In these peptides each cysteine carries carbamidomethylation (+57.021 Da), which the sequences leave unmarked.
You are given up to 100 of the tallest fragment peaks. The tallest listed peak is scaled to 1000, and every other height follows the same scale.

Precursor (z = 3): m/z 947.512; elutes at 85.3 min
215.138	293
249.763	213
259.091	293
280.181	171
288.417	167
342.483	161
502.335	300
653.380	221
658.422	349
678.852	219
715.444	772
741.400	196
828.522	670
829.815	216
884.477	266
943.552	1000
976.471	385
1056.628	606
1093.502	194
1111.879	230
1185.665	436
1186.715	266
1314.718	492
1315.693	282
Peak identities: 502.335 -> y4, 658.422 -> y6, 715.444 -> y7, 828.522 -> y8, 943.552 -> y9, 1056.628 -> y10, 1185.665 -> y11, 1314.718 -> y12, 884.477 -> b8, 678.852 -> b12^2, 215.138 -> int TI, 259.091 -> int EE
Likeliest peptide: ETVNKVNVTIEEAVEEIDIGGVTLLR
Confidence: fairly confident
Theoretical neutral mass: 2839.5179 Da
Intensity explained: 68%
Backbone bonds with an ion: 10 of 25
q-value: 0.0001
Source protein: MGS-like domain-containing protein (ASPBRDRAFT_44222, A0A1L9UI06)
Species: Aspergillus brasiliensis
Observed mass: 2839.514 Da

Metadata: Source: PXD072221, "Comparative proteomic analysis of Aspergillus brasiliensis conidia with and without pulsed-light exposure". Source species: Aspergillus brasiliensis CBS 101740. Experimental condition: strain: CBS 101740; material: conidia; treatment: pulsed light; dose: 1.24 J/cm2. Proteins were subjected to digestion with trypsin. Data were collected on Q Exactive HF.